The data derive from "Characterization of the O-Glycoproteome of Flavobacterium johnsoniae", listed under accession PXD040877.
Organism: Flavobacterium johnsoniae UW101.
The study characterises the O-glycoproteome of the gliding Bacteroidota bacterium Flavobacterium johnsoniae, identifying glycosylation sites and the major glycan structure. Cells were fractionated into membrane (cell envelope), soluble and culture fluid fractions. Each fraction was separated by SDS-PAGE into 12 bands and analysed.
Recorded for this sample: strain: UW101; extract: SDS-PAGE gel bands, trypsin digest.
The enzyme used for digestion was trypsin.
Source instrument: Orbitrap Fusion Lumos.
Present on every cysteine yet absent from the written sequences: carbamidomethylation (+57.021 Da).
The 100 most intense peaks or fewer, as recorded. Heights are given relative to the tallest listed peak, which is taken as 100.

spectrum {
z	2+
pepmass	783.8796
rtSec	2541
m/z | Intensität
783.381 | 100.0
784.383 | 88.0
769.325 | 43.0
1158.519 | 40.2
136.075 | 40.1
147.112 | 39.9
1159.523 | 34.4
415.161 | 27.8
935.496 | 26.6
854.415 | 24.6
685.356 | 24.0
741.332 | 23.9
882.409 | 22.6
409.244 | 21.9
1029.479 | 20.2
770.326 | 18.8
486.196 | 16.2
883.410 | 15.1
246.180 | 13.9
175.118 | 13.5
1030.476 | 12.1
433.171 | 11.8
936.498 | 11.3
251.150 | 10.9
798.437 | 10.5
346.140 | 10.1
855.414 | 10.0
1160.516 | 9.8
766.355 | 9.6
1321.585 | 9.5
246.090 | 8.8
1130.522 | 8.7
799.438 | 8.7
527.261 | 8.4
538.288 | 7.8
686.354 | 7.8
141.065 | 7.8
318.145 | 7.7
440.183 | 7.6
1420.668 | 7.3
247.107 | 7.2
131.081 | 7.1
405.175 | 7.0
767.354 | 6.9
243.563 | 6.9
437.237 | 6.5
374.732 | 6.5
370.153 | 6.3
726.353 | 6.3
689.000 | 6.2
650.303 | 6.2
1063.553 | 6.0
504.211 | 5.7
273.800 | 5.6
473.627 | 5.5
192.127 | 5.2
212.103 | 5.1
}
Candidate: (pyro)-QYASAQHIFEYVK, 0.99
Molecular formula: C74H103N17O21; Calculated mass: 1565.7514 Da; Cleavages seen: 10 of 12; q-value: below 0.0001; Protein's organism: Flavobacterium johnsoniae; Measured neutral mass: 1565.745 Da; Residues the ladder does not order: Q1-A3
Identified fragments: 136.075 -> immonium Y | 147.112 -> y1 | 246.180 -> y2 | 247.107 -> a2 | 251.150 -> HI internal | 318.145 -> a3 | 346.140 -> b3 | 405.175 -> a4 | 409.244 -> y3 | 415.161 -> b4-H2O | 433.171 -> b4 | 440.183 -> FEY internal | 486.196 -> b5-H2O | 504.211 -> b5 | 527.261 -> HIFE internal | 538.288 -> y4 | 685.356 -> y5 | 686.354 -> y5 isotope | 741.332 -> a7 | 769.325 -> b7 | 770.326 -> b7 isotope | 798.437 -> y6 | 799.438 -> y6 isotope | 854.415 -> a8 | 855.414 -> a8 isotope | 882.409 -> b8 | 883.410 -> b8 isotope | 935.496 -> y7 | 936.498 -> y7 isotope | 1029.479 -> b9 | 1030.476 -> b9 isotope | 1063.553 -> y8 | 1130.522 -> a10 | 1158.519 -> b10 | 1159.523 -> b10 isotope | 1160.516 -> b10 2nd isotope | 1321.585 -> b11